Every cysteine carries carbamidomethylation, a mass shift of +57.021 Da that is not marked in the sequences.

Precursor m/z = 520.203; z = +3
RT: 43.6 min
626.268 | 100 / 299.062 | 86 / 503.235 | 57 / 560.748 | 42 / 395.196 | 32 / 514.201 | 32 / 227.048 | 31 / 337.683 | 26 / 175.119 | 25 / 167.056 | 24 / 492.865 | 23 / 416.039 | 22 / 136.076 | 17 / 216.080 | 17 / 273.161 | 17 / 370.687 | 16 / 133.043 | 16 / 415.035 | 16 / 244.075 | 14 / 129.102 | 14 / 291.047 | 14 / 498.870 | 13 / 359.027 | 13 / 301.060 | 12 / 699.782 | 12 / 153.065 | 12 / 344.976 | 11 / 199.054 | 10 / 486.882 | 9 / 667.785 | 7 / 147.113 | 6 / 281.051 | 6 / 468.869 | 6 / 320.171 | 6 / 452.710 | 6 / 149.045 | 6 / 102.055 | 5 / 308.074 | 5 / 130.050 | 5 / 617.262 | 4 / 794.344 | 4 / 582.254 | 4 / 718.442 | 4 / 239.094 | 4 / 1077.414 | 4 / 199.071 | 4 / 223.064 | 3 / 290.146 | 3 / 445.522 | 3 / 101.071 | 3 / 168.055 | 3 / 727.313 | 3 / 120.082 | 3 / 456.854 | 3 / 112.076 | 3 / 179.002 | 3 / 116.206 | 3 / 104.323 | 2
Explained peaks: y1 = 175.119 | y2 = 290.146 | y4^2 = 273.161 | y5^2 = 337.683 | y6^2 = 395.196 | y7^2 = 452.710 | y8^2 = 503.235 | y9^2 = 560.748 | y10^2 = 626.268 | y11^2 = 699.782 | b2 = 308.074 | y10-18^2 = 617.262 | y11-64^2 = 667.785 | b2-64 = 244.075 | a1 = 133.043 | p-64^3 = 498.870 | p-18^3 = 514.201 | immonium E = 102.055
Interpretation: CM(ox)MDTDDEVRDR
Estimated probability: 0.99
Other possibilities: n/a
Modifications: oxidation on M2 | Matched intensity: 49% | Cleavages seen: 10 of 11 | Protein match: Coatomer subunit gamma-2 (COPG2, Q9UBF2) | Residues: 516-527 | Species: Homo sapiens | Observed mass: 1557.587 Da | Order taken from the database: V9-R10

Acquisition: Sampled organism(s): Homo sapiens. Conditions of this sample: material: colorectal tissue, microdissected cells (FFPE); clinical group: adenoma. Digestion of the proteins employed trypsin. Which fragmentation method? HCD.